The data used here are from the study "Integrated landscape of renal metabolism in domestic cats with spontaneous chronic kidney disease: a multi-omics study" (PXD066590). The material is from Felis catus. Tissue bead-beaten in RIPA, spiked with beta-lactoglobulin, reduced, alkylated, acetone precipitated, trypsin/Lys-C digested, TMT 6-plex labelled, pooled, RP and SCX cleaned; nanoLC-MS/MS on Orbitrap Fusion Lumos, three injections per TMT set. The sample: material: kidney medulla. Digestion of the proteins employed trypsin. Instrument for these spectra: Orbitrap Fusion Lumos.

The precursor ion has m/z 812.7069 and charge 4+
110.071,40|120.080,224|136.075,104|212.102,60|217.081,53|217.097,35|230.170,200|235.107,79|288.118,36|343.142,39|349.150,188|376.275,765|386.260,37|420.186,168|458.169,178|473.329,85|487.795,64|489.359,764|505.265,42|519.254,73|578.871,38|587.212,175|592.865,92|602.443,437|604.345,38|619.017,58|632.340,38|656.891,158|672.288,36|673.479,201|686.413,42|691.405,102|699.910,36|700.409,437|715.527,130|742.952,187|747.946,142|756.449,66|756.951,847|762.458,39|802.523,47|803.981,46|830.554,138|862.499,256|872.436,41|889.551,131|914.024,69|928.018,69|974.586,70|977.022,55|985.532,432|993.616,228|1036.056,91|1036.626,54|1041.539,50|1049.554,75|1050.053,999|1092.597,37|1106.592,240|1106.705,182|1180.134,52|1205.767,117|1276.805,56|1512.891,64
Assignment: (tmt)-LC(cam)NK(tmt)PIQSLPNMDEIFSEALLK(tmt) - 0.99
Error: +0.6 ppm; Bonds covered: 16 of 21; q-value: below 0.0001; Species: Felis catus; Precursor neutral mass: 3246.798 Da; Stretches of unproven order: L1-K4, P5-I6, P10-N11
Peaks accounted for: immonium F 120.08; internal PN 212.10; internal SE 217.08; internal FS-H2O 217.10; tag ion 230.17; internal FS 235.11; internal SEA 288.12; internal PNM 343.14; y1 376.28; internal PNMD 458.17; b4++ 487.80; y2 489.36; internal PNMDE 587.21; b6++ 592.87; y3 602.44; internal C(cam)NK(tmt) 632.34; b7++ 656.89; y4 673.48; b8-H2O++ 691.41; b8++ 700.41; b9-H2O++ 747.95; b9++ 756.95; y5 802.52; b11++ 862.50; y6 889.55; b12++ 928.02; b4 974.59; b13-NH3++ 977.02; b13++ 985.53; y7 1036.63; b14-NH3++ 1041.54; b14++ 1050.05; b15++ 1106.59; b16++ 1180.13; b9 1512.89